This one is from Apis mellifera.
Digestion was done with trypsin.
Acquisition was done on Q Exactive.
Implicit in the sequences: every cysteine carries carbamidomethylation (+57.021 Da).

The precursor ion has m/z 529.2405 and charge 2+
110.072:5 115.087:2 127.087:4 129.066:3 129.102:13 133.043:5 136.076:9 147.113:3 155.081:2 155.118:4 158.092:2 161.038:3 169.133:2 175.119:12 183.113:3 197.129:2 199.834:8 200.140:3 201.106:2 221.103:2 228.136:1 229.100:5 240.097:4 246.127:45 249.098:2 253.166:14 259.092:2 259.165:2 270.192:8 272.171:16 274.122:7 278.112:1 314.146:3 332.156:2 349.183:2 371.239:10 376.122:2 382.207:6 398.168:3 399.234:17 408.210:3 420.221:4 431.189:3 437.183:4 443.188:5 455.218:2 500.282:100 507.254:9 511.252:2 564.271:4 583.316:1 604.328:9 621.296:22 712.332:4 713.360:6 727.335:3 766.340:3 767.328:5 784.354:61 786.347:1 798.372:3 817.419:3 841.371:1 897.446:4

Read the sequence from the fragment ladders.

Neutral mass 1056.466 Da (precursor m/z 529.2405, 2+).

y ions in order from the C-terminus, measured from water plus a proton (19.018):
y1 175.119: +156.101 = R
y3 349.183: +174.064 = perhaps S + S
y4 420.221: +71.038 = A
y5 507.254: +87.033 = S
y6 621.296: +114.042 = N
y7 784.354: +163.058 = Y
y8 897.446: +113.092 = L/I
From the final y ion to the whole peptide (MH+): 160.03 = C(+57.02)

b ladder, starting at 1.007 for a proton, read from the N-terminus:
b2 274.122: +273.115 = perhaps C(+57.02) + L/I, or S + W (order unknown)
b3 437.183: +163.061 = Y

Reading, N- to C-terminus: CLYNSA<gap 174.064>R (unresolved stretches are given as masses). Leu and Ile weigh the same, so both are written L.

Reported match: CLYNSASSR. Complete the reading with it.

Gap 174.064 -> SS (174.064)
Calculated mass 1056.466 Da; observed 1056.466 Da.

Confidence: 0.99
Labelled peaks:
| m/z | ion |
|---|---|
| 175.119 | y1 |
| 349.183 | y3 |
| 420.221 | y4 |
| 507.254 | y5 |
| 621.296 | y6 |
| 784.354 | y7 |
| 897.446 | y8 |
| 274.122 | b2 |
| 437.183 | b3 |
| 158.092 | y1-NH3 |
| 332.156 | y3-NH3 |
| 766.340 | y7-H2O |
| 767.328 | y7-NH3 |
| 133.043 | a1 |
| 246.127 | a2 |
| 136.076 | imm. Y |